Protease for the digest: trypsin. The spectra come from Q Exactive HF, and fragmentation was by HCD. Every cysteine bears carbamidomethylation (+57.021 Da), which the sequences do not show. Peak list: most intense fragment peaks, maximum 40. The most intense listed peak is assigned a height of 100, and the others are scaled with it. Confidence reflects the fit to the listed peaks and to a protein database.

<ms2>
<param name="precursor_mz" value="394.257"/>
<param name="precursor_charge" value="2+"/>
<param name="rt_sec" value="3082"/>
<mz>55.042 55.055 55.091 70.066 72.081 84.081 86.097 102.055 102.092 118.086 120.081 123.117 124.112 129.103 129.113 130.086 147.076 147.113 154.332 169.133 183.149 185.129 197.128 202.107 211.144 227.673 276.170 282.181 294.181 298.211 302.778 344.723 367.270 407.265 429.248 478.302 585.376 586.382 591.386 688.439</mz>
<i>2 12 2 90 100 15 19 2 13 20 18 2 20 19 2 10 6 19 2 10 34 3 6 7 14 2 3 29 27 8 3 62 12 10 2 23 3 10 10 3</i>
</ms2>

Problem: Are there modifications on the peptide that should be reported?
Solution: Modifications to report: none.

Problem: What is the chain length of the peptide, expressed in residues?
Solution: 7 residues in total.

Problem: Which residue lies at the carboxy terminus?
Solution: It is lysine (K).

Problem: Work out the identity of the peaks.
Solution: P immonium (70.066) | V immonium (72.081) | K-NH3 immonium (84.081) | L/I immonium (86.097) | F immonium (120.081) | y1-H2O (129.103) | y1-NH3 (130.086) | y1 (147.113) | a2 (169.133) | internal-PL-CO (183.149) | internal-LA (185.129) | b2 (197.128) | internal-PL (211.144) | y2-H2O (276.170) | internal-PLA (282.181) | y2 (294.181) | internal-LAI (298.211) | y6^2+ (344.723) | y3 (407.265) | y4 (478.302) | y5 (591.386) | y6 (688.439)

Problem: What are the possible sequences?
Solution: VPLAIFK
ID confidence: very high

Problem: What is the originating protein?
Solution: Ryanodine receptor (RyR, Q24498), residues 4757 to 4763; number of other genes with the same peptide: 1.

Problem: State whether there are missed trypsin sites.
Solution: No site was missed.